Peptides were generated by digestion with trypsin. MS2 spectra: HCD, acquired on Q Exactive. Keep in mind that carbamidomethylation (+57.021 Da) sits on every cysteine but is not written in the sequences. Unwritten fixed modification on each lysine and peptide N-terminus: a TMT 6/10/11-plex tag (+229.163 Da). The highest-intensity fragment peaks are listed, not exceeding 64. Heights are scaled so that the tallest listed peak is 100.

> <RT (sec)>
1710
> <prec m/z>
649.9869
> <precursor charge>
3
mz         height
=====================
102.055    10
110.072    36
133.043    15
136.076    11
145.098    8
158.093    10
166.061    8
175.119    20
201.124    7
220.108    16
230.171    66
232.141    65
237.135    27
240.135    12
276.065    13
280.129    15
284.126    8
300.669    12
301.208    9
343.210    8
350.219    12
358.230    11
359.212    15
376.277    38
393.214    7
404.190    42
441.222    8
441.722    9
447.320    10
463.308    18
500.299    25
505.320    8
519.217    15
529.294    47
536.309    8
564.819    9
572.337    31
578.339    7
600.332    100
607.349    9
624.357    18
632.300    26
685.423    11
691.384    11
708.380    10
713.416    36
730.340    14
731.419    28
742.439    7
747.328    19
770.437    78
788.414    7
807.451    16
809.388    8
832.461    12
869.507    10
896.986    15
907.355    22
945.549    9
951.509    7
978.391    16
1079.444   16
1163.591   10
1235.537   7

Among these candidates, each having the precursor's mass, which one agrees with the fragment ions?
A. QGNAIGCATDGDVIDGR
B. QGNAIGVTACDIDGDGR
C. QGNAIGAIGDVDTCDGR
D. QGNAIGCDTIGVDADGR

Candidate B. Matched fragment ions of the b and y series: 8 for A, 16 for B, 8 for C and 9 for D.

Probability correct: 99%
Interpreted peaks: 600.332 b4; 770.437 b6; 230.171 cleaved tag; 232.141 y2; 529.294 b3; 404.190 y4; 713.416 b5; 572.337 a4; 632.300 y6; 907.355 y8; 175.119 y1; 747.328 y7; 978.391 y9; 1079.444 y10; 519.217 y5; 133.043 imm(C(cam)); 276.065 internal CD; 685.423 a5; 358.230 b1; 158.093 y1-NH3; 869.507 b7; 201.124 internal VT; 742.439 a6; 1235.537 y12